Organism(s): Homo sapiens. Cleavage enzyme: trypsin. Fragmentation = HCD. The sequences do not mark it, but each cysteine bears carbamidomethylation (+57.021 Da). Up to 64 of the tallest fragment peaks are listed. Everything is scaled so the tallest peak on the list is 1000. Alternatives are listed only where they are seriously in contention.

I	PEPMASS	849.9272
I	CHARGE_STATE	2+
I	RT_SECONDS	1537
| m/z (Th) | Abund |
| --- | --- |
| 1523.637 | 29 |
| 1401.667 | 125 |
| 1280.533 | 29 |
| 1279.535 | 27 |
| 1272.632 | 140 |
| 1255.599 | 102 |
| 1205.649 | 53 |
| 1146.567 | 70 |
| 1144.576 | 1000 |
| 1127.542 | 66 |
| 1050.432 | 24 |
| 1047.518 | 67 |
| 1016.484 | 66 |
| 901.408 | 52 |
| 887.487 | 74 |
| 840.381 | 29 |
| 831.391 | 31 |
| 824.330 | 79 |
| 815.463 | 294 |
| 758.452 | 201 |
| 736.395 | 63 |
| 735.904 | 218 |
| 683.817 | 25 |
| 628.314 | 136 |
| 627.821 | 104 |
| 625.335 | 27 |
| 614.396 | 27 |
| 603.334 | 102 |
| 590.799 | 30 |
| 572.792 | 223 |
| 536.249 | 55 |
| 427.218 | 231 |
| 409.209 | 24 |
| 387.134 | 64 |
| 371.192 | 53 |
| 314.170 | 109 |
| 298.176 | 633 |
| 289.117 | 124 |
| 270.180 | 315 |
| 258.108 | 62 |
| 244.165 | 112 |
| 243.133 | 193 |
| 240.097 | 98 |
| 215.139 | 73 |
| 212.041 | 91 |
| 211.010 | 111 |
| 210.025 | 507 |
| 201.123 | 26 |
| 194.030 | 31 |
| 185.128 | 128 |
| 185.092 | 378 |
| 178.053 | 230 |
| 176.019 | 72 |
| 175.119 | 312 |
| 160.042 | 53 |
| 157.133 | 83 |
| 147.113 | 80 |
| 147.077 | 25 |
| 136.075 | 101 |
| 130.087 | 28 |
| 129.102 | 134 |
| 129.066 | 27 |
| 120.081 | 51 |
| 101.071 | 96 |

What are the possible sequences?
[Acetyl]-AALEQPCEGSLTRPK
Confidence in the match: very strong

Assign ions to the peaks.
101.071 -> immonium Q, 129.102 -> y1-H2O, 130.087 -> y1-NH3, 147.113 -> y1, 157.133 -> int AL-CO, 185.092 -> b2, 185.128 -> int AL, 201.123 -> int SL, 215.139 -> int LT, 240.097 -> int EQ-H2O, 243.133 -> int LE, 244.165 -> y2, 258.108 -> int EQ, 270.180 -> a3, 298.176 -> b3, 314.170 -> int ALE, 371.192 -> int LEQ, 387.134 -> int PCE, 409.209 -> b4-H2O, 427.218 -> b4, 572.792 -> y10^2, 614.396 -> y5, 627.821 -> y11-H2O^2, 628.314 -> y11-NH3^2, 758.452 -> y7, 887.487 -> y8, 1047.518 -> y9, 1127.542 -> y10-NH3, 1144.576 -> y10, 1255.599 -> y11-NH3, 1272.632 -> y11, 1401.667 -> y12

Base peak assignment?
Ion: y10. m/z: 1144.576. Corresponds to the last 10 residues (PCEGSLTRPK), charge 1+.

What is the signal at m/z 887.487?
The signal at m/z 887.487 is annotated y8: the last 8 residues (EGSLTRPK), charge 1+.

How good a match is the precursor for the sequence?
Calculation gives m/z 849.9276, hence an error of -0.5 ppm.

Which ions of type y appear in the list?
y1, y2, y5, y7, y8, y9, y10, y11 and y12.